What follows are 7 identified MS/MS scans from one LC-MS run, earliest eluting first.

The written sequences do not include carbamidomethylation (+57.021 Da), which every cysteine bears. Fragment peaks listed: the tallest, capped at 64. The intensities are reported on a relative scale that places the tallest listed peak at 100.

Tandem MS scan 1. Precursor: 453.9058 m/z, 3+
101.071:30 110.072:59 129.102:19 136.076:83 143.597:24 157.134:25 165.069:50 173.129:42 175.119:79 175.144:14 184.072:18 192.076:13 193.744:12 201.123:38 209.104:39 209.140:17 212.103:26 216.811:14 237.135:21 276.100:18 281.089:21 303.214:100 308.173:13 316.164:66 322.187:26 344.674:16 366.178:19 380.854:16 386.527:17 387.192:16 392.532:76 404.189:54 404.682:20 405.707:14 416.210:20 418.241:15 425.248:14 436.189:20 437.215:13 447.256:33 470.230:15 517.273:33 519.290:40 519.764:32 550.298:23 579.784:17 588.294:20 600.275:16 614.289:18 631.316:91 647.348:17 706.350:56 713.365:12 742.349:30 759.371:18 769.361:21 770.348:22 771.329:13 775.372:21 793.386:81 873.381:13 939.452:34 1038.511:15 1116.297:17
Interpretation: IAHVEYQTDKR
How sure: confident
Modified residues: none; Elemental formula: C59H94N18O19; Monoisotopic mass: 1358.6943 Da; Precursor mass error: +1.0 ppm; Explained intensity: 47%
Assigned peaks:
  101.071 immonium Q
  110.072 immonium H
  136.076 immonium Y
  143.597 y2-NH3²⁺
  157.134 a2
  175.119 y1
  303.214 y2
  308.173 int. AHV
  322.187 b3
  366.178 int. HVE
  392.532 y9³⁺
  405.707 y6²⁺
  416.210 y10³⁺
  418.241 y3
  437.215 int. AHVE
  470.230 y7²⁺
  519.290 y4
  519.764 y8²⁺
  550.298 b5
  579.784 y9-NH3²⁺
  588.294 y9²⁺
  647.348 y5
  713.365 b6
  793.386 y6-NH3
  939.452 y7

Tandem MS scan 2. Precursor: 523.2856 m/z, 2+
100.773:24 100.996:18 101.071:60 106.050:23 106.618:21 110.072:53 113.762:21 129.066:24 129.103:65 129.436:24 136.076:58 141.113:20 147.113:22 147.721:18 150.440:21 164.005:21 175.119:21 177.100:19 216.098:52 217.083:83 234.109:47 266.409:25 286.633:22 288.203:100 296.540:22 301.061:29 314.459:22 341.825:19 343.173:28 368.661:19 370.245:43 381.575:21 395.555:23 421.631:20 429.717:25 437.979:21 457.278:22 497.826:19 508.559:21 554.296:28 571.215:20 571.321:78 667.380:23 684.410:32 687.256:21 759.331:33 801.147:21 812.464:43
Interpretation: KQISNLQQS
How sure: confident
Modified residues: none; Elemental formula: C43H76N14O16; Monoisotopic mass: 1044.5564 Da; Precursor mass error: +0.3 ppm; Explained intensity: 35%
Assigned peaks:
  101.071 immonium Q
  106.050 y1
  216.098 y2-H2O
  217.083 y2-NH3
  234.109 y2
  370.245 b3
  457.278 b4
  554.296 b5-NH3
  571.321 b5
  667.380 b6-NH3
  684.410 b6
  812.464 b7

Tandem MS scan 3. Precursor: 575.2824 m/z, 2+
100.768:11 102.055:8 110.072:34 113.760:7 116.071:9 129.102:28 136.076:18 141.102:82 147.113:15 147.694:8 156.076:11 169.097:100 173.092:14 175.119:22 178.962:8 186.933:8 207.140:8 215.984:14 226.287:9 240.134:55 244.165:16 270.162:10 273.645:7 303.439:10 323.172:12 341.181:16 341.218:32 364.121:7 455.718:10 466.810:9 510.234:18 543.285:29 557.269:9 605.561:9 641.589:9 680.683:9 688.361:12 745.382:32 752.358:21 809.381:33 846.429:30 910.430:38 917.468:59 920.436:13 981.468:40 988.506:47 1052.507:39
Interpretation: PAATGLESTM[+15.9949]R
How sure: confident
Modified residues: oxidation on M10; Elemental formula: C46H80N14O18S; Monoisotopic mass: 1148.5496 Da; Precursor mass error: +0.6 ppm; Explained intensity: 69%
Assigned peaks:
  102.055 immonium E
  141.102 a2
  169.097 b2
  173.092 int. AT
  175.119 y1
  240.134 b3
  323.172 b4-H2O
  341.181 b4
  455.718 y8²⁺
  510.234 y4
  543.285 p-CH4SO²⁺
  688.361 y6-CH4SO
  745.382 y7-CH4SO
  752.358 y6
  809.381 y7
  846.429 y8-CH4SO
  910.430 y8
  917.468 y9-CH4SO
  981.468 y9
  988.506 y10-CH4SO
  1052.507 y10

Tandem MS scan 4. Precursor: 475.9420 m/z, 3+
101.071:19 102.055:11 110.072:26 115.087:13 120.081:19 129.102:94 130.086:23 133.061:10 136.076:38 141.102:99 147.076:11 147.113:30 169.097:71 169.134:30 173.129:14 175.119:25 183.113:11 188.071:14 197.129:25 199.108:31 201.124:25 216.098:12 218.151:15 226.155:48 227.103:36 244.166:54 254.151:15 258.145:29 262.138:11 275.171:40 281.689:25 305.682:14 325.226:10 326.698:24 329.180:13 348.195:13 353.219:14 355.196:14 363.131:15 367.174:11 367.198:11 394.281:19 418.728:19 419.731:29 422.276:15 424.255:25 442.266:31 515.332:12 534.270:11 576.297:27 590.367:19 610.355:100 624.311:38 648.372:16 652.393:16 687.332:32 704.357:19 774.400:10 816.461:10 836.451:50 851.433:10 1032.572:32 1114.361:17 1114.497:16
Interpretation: PAPKPVPEPAPTPK
How sure: confident
Modified residues: none; Elemental formula: C67H108N16O18; Monoisotopic mass: 1424.8028 Da; Precursor mass error: +1.0 ppm; Explained intensity: 48%
Assigned peaks:
  102.055 immonium E
  129.102 y1-H2O
  130.086 y1-NH3
  141.102 a2
  147.113 y1
  169.097 b2
  226.155 y2-H2O
  244.166 y2
  305.682 y6²⁺
  325.226 int. KPV
  367.198 int. PAPT
  418.728 y8²⁺
  422.276 int. PKPV
  424.255 y4-H2O
  442.266 y4
  590.367 b6
  610.355 y6
  648.372 int. PKPVPE
  816.461 b8
  836.451 y8
  1032.572 y10

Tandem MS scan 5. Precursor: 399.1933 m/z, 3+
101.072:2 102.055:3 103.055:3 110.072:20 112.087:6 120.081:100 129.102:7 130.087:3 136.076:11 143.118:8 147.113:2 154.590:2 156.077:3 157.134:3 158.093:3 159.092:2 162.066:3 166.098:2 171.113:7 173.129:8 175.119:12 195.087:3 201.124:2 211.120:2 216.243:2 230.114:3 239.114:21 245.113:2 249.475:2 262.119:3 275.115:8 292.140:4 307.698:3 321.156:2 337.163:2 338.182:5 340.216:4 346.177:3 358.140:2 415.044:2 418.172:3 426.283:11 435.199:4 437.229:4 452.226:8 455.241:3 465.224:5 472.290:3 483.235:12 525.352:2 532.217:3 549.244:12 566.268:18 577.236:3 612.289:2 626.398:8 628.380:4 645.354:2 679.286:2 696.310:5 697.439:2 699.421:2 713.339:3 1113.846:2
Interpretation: HTPFFNNYR
How sure: confident
Modified residues: none; Elemental formula: C56H74N16O14; Monoisotopic mass: 1194.5570 Da; Precursor mass error: +0.9 ppm; Explained intensity: 64%
Assigned peaks:
  110.072 immonium H
  112.087 immonium R-NH3
  120.081 immonium F
  136.076 immonium Y
  158.093 y1-NH3
  175.119 y1
  211.120 a2
  239.114 b2
  262.119 int. FN
  321.156 y2-NH3
  338.182 y2
  346.177 int. TPF
  435.199 y3-NH3
  452.226 y3
  455.241 a4
  465.224 b4-H2O
  483.235 b4
  549.244 y4-NH3
  566.268 y4
  612.289 b5-H2O
  696.310 y5-NH3
  713.339 y5

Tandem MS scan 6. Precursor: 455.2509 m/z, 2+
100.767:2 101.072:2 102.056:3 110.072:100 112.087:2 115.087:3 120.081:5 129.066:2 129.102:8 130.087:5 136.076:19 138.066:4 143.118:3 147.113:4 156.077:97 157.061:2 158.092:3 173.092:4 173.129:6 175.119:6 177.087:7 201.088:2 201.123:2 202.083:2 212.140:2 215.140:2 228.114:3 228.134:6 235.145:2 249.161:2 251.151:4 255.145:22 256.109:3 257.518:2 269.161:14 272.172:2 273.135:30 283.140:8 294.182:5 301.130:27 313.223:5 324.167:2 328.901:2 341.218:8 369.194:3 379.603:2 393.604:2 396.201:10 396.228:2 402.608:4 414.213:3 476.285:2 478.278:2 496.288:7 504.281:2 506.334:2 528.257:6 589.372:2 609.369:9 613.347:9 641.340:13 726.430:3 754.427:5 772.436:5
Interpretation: HYIGGLLH
How sure: confident
Modified residues: none; Elemental formula: C43H64N12O10; Monoisotopic mass: 908.4868 Da; Precursor mass error: +0.5 ppm; Explained intensity: 70%
Assigned peaks:
  110.072 immonium H
  136.076 immonium Y
  138.066 y1-H2O
  156.077 y1
  228.134 int. IGG
  251.151 y2-H2O
  269.161 y2
  273.135 a2
  301.130 b2
  341.218 int. IGGL
  396.201 b3-H2O
  414.213 b3
  496.288 y5
  528.257 b5
  609.369 y6
  613.347 a6
  641.340 b6
  726.430 a7
  754.427 b7
  772.436 y7

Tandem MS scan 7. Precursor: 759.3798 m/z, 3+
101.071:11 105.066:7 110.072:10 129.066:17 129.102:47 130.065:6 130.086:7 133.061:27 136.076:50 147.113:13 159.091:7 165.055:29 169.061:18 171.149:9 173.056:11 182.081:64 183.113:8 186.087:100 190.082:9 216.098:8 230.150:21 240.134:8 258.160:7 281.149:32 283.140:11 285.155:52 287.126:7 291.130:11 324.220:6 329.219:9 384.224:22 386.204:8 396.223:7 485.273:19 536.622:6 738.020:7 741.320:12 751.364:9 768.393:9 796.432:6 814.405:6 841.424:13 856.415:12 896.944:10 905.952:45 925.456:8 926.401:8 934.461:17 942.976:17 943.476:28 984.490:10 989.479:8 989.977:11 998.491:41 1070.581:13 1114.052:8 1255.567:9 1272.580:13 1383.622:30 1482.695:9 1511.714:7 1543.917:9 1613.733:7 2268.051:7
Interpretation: GQVVTKPGTTTPHTEFEGQVY
How sure: confident
Modified residues: none; Elemental formula: C101H154N26O34; Monoisotopic mass: 2275.1121 Da; Precursor mass error: +2.4 ppm; Explained intensity: 55%
Assigned peaks:
  101.071 immonium Q
  110.072 immonium H
  136.076 immonium Y
  169.061 b2-NH3
  182.081 y1
  186.087 b2
  230.150 int. TK
  281.149 y2
  285.155 b3
  329.219 int. VTK
  384.224 b4
  485.273 b5
  741.320 int. PHTEFE
  841.424 b16²⁺
  896.944 b17-H2O²⁺
  905.952 b17²⁺
  925.456 b18-H2O²⁺
  934.461 b18²⁺
  989.479 b19-H2O²⁺
  989.977 b19-NH3²⁺
  998.491 b19²⁺
  1070.581 b11

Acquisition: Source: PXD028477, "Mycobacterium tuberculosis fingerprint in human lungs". The study's record names Homo sapiens and Mycobacterium tuberculosis H37Rv. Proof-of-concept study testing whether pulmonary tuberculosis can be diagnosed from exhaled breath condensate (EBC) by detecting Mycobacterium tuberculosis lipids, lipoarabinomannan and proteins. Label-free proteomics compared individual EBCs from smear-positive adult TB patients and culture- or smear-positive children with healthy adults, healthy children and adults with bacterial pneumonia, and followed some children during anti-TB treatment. The sample: material: exhaled breath condensate; extract: total protein, trypsin digest. Peptides were generated by digestion with trypsin. The instrument used was Q Exactive HF-X.